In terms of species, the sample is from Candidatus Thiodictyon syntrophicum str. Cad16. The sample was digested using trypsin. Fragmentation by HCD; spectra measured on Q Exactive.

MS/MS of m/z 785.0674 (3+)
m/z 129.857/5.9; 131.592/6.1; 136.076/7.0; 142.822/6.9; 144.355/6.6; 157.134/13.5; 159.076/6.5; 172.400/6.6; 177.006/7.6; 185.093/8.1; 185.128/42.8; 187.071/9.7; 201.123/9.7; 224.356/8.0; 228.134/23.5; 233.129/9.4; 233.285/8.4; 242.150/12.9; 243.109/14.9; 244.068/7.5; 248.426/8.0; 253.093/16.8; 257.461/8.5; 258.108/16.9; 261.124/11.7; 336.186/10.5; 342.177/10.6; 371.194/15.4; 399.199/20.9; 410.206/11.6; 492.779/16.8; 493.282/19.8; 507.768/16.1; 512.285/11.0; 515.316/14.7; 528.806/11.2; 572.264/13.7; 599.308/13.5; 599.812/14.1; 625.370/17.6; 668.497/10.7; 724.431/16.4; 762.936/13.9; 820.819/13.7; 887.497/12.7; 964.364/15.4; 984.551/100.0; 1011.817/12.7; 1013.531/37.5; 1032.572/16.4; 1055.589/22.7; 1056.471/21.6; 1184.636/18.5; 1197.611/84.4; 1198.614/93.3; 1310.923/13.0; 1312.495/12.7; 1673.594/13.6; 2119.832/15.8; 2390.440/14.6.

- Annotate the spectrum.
  136.076  imm(Y)
228.134  b2
342.177  b3
399.199  y3
492.779  y8++
493.282  y8++ isotope
512.285  y4
625.370  y5
724.431  y6
887.497  y7
984.551  y8
1055.589  y9
1056.471  b10
1184.636  y10

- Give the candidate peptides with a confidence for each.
  INNQQGQSADLEAPYVLLHDK
Probability correct: 0.99

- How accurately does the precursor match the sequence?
  The deviation from the calculated m/z of 785.0643 is +4.0 ppm.

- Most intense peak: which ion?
  What appears at m/z 984.551 is y8, namely the last 8 residues (PYVLLHDK), charge 1+.

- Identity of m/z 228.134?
  The ion b2 gives the peak at m/z 228.134; it corresponds to the first 2 residues (IN), charge 1+.

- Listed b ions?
  b2, b3 and b10.